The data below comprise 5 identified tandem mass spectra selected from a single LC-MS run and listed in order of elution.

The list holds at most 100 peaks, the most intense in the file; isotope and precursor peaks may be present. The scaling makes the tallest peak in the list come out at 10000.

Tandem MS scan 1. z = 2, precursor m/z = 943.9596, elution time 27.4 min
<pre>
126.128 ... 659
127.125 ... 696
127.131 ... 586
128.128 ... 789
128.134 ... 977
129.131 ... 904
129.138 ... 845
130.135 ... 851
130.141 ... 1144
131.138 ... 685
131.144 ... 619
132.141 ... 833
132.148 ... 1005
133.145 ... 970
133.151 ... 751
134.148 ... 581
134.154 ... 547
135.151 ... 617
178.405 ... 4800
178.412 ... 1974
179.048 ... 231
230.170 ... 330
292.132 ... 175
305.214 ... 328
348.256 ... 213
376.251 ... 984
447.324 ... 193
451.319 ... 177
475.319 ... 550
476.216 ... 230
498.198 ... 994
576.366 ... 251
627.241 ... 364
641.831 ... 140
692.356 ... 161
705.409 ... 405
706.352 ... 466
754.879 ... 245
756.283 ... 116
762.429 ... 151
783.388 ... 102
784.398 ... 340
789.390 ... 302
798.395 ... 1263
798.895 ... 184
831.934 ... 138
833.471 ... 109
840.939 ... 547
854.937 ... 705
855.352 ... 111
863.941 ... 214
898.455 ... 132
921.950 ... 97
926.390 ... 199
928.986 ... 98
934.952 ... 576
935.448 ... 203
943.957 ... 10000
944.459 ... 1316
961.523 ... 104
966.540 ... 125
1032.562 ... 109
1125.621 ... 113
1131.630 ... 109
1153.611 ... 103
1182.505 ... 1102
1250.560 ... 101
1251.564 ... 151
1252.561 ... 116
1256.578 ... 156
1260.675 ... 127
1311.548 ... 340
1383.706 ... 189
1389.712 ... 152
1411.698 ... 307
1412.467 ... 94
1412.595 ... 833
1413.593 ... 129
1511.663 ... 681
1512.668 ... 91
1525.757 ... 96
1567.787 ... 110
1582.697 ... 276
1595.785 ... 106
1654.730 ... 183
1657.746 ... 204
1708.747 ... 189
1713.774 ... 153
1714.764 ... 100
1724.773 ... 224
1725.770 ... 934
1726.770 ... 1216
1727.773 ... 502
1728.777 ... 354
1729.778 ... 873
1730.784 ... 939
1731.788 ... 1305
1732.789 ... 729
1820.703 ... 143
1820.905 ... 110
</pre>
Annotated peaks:
126.128 reporter
127.125 reporter
127.131 reporter
128.128 reporter
128.134 reporter
129.131 reporter
129.138 reporter
130.135 reporter
130.141 reporter
131.138 reporter
131.144 reporter
132.141 reporter
132.148 reporter
133.145 reporter
133.151 reporter
134.148 reporter
134.154 reporter
135.151 reporter
179.048 y1
292.132 y2
305.214 cleaved tag
348.256 a1
376.251 b1
447.324 a2
475.319 b2
476.216 y4
576.366 b3
627.241 y5
705.409 b4
756.283 y6
762.429 b5
833.471 b6
855.352 y7
926.390 y8
934.952 precursor-H2O(2+)
935.448 precursor-H2O(2+) isotope
943.957 precursor(2+)
944.459 precursor(2+) isotope
961.523 b7
1032.562 b8
1131.630 b9
1182.505 y11
1260.675 b10
1311.548 y12
1383.706 a11
1411.698 b11
1412.595 y13
1413.593 y13 isotope
1511.663 y14
1512.668 y14 isotope
1567.787 a13
1595.785 b13
Best hit: (tmtpro)-AVTEGAQAVEEPSIC(cam) + a sodium ion in place of a proton (+21.982 Da) (site open) - strong, 90%

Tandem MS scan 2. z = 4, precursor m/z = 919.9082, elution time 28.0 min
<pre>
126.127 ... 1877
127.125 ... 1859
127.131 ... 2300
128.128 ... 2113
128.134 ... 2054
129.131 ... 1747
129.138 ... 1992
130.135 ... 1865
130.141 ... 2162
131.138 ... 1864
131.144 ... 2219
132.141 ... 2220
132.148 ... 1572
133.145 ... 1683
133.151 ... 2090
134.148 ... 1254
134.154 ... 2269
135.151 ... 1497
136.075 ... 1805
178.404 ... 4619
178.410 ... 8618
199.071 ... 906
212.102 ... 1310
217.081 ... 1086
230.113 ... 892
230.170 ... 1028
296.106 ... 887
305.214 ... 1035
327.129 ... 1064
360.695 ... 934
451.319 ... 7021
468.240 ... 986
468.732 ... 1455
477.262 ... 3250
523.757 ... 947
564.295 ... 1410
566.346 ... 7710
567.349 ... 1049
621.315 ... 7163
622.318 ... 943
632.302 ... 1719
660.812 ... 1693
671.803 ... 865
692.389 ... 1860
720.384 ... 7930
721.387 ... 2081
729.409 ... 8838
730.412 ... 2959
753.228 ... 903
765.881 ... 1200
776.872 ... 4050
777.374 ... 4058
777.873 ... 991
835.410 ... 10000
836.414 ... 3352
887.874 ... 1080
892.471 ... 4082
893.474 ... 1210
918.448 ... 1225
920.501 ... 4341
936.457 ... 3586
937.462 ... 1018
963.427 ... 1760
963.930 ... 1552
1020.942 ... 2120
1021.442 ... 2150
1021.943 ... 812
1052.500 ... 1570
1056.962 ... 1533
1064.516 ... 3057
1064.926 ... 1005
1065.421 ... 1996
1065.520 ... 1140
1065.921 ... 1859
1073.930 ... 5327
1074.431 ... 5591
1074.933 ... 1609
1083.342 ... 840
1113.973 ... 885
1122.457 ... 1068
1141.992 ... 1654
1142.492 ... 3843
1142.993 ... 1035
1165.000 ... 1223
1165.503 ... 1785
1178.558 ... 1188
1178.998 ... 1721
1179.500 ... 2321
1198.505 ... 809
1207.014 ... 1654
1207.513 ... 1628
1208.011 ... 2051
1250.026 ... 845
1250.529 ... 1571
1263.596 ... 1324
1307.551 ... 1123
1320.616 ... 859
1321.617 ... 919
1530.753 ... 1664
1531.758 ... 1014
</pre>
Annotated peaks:
126.127 reporter
127.125 reporter
127.131 reporter
128.128 reporter
128.134 reporter
129.131 reporter
129.138 reporter
130.135 reporter
130.141 reporter
131.138 reporter
131.144 reporter
132.141 reporter
132.148 reporter
133.145 reporter
133.151 reporter
134.148 reporter
134.154 reporter
135.151 reporter
136.075 immonium Y
199.071 int DT-H2O
212.102 int PN
217.081 int DT
230.113 int TQ
305.214 cleaved tag
451.319 y1
477.262 b2
564.295 b3
566.346 y2
567.349 y2 isotope
621.315 b4
622.318 b4 isotope
632.302 y7(2+)
660.812 y8(2+)
692.389 a5
720.384 b5
721.387 b5 isotope
729.409 y3
730.412 y3 isotope
765.881 y10(2+)
835.410 b6
836.414 b6 isotope
892.471 y4
893.474 y4 isotope
936.457 b7
937.462 b7 isotope
963.427 y13(2+)
963.930 y13(2+) isotope
1020.942 y14(2+)
1021.442 y14(2+) isotope
1021.943 y14(2+) 2nd isotope
1052.500 y5
1064.516 b8
1065.520 b8 isotope
1141.992 y17(2+)
1142.492 y17(2+) isotope
1142.993 y17(2+) 2nd isotope
1178.558 b9
1250.026 y19(2+)
1250.529 y19(2+) isotope
1263.596 y7
1320.616 y8
1321.617 y8 isotope
1530.753 y10
1531.758 y10 isotope
Best hit: (tmtpro)-GDSGVDTQNSEGNADEEDPLGPNC(cam)YYDK(tmtpro) + a sodium ion in place of a proton (+21.982 Da) (site open) - strong, 90%

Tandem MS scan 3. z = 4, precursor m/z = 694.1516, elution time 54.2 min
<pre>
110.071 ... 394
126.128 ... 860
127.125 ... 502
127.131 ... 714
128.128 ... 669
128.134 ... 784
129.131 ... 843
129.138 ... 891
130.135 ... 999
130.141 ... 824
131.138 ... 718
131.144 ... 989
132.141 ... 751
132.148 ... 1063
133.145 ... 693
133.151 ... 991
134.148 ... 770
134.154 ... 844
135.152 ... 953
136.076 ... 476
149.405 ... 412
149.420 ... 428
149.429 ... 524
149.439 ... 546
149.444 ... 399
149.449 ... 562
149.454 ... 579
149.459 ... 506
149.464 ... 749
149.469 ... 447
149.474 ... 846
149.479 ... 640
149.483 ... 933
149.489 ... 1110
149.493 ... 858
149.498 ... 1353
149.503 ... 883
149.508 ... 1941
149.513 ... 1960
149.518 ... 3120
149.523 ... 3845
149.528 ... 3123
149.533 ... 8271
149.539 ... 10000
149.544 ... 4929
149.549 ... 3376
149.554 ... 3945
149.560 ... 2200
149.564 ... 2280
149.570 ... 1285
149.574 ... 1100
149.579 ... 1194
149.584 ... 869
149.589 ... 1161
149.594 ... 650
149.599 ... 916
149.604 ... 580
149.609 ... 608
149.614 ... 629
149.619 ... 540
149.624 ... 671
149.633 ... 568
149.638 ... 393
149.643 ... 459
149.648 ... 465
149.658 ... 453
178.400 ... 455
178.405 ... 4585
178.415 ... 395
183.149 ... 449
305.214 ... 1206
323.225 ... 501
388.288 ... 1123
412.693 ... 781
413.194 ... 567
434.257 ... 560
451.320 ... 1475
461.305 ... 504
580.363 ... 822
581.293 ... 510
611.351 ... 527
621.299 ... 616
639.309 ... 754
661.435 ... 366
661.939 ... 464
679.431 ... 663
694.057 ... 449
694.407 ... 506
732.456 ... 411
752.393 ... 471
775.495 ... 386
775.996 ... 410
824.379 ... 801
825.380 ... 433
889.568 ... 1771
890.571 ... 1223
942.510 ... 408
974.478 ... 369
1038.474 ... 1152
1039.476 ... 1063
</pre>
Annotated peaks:
126.128 reporter
127.125 reporter
127.131 reporter
128.128 reporter
128.134 reporter
129.131 reporter
129.138 reporter
130.135 reporter
130.141 reporter
131.138 reporter
131.144 reporter
132.141 reporter
132.148 reporter
133.145 reporter
133.151 reporter
134.148 reporter
134.154 reporter
135.152 reporter
305.214 cleaved tag
434.257 b1
451.320 y1
580.363 y2
581.293 b2
661.435 y6(2+)
661.939 y6(2+) isotope
679.431 y3
775.495 y8(2+)
775.996 y8(2+) isotope
824.379 b4
825.380 b4 isotope
889.568 y5
890.571 y5 isotope
974.478 b6-CH4SO
1038.474 b6
1039.476 b6 isotope
Best hit: (tmtpro)-EM(ox)QDVDLAEVK(tmtpro)PLVEK(tmtpro) selected as M+2 - strong, 90%

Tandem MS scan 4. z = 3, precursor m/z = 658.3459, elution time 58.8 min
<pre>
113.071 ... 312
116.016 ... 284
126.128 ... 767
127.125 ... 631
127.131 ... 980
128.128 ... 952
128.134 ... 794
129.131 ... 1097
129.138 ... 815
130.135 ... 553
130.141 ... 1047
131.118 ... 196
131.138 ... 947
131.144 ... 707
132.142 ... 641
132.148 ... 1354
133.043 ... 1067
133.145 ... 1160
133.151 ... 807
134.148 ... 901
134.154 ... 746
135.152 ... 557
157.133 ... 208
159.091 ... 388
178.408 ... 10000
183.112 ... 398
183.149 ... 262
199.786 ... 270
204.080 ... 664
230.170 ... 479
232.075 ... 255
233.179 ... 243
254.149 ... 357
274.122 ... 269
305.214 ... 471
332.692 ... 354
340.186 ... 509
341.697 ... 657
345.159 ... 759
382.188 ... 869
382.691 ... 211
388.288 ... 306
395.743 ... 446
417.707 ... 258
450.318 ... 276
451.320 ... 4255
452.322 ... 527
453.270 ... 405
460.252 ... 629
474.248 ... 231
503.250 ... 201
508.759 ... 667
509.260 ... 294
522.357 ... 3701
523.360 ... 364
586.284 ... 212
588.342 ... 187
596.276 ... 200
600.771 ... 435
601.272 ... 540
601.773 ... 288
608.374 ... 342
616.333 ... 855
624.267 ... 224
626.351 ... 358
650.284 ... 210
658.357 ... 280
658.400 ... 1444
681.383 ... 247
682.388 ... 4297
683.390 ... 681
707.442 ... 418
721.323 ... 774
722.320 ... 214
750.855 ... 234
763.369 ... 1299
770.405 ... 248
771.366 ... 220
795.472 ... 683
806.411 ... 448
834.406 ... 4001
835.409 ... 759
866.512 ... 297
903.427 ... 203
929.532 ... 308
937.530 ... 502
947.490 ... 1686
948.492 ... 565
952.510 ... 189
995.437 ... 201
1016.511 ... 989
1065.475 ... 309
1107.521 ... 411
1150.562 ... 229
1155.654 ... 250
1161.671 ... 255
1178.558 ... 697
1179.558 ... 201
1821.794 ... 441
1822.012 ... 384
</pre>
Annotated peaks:
126.128 reporter
127.125 reporter
127.131 reporter
128.128 reporter
128.134 reporter
129.131 reporter
129.138 reporter
130.135 reporter
130.141 reporter
131.138 reporter
131.144 reporter
132.142 reporter
132.148 reporter
133.043 immonium C(cam)
133.145 reporter
133.151 reporter
134.148 reporter
134.154 reporter
135.152 reporter
183.149 a2
204.080 int C(cam)A-CO
232.075 int C(cam)A
274.122 int IC(cam)
305.214 cleaved tag
340.186 int PLE
341.697 y3(2+)
345.159 int AIC(cam)
451.320 y1
452.322 y1 isotope
453.270 b4
503.250 int PLEY
522.357 y2
523.360 y2 isotope
588.342 a5
616.333 b5
650.284 int PLEYM(ox)
682.388 y3
683.390 y3 isotope
721.323 int PLEYM(ox)A
722.320 int PLEYM(ox)A isotope
763.369 b6
770.405 b7-CH4SO
795.472 y4
806.411 a7
834.406 b7
835.409 b7 isotope
866.512 y5
947.490 b8
948.492 b8 isotope
1107.521 b9
1150.562 a10
1178.558 b10
1179.558 b10 isotope
Best hit: LPLEYM(ox)AIC(cam)ALC(cam)AK(tmtpro) - very strong, 98%

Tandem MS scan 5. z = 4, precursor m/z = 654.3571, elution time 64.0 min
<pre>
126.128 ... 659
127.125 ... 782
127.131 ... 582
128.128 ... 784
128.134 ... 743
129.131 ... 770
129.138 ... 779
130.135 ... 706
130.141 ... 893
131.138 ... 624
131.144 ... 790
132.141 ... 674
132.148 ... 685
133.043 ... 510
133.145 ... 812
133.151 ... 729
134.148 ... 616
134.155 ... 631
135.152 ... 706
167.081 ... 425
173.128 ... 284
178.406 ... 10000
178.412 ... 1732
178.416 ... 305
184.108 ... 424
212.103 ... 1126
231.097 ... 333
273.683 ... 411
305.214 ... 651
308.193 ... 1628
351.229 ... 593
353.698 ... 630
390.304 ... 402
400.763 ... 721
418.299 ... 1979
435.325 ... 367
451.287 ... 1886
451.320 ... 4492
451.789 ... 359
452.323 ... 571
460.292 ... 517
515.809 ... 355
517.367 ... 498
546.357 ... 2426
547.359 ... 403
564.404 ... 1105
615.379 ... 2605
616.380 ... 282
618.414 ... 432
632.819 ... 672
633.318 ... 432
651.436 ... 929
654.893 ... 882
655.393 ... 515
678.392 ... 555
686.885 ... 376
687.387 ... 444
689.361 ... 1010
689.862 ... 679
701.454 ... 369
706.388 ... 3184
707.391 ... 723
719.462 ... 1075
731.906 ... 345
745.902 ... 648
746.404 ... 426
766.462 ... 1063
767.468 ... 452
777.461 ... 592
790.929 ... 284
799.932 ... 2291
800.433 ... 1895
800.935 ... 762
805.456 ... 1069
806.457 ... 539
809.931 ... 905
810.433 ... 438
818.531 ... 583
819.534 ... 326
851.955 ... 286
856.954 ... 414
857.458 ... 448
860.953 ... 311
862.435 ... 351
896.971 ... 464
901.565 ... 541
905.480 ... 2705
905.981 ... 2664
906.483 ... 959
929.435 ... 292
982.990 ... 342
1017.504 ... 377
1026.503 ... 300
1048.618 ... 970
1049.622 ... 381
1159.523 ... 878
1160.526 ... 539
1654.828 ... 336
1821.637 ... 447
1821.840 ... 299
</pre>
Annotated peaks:
126.128 reporter
127.125 reporter
127.131 reporter
128.128 reporter
128.134 reporter
129.131 reporter
129.138 reporter
130.135 reporter
130.141 reporter
131.138 reporter
131.144 reporter
132.141 reporter
132.148 reporter
133.043 immonium C(cam)
133.145 reporter
133.151 reporter
134.148 reporter
134.155 reporter
135.152 reporter
305.214 cleaved tag
390.304 a1
418.299 b1
451.320 y1
452.323 y1 isotope
546.357 b2
547.359 b2 isotope
564.404 y2
651.436 y3
678.392 a3
689.361 b3-NH3
706.388 b3
707.391 b3 isotope
766.462 y4
767.468 y4 isotope
777.461 a4
790.929 y11-H2O(2+)
799.932 y11(2+)
800.433 y11(2+) isotope
800.935 y11(2+) 2nd isotope
805.456 b4
806.457 b4 isotope
856.954 y12(2+)
857.458 y12(2+) isotope
896.971 y13-NH3(2+)
905.480 y13(2+)
905.981 y13(2+) isotope
906.483 y13(2+) 2nd isotope
Best hit: (tmtpro)-LQC(cam)VPNPELLQTEDSLK(tmtpro) + a sodium ion in place of a proton (+21.982 Da) (site open) - strong, 90%

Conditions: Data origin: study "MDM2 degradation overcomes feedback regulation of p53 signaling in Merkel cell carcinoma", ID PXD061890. Sample source (organism): Homo sapiens. The digestion used trypsin. Data were collected with HCD fragmentation on Orbitrap Fusion Lumos.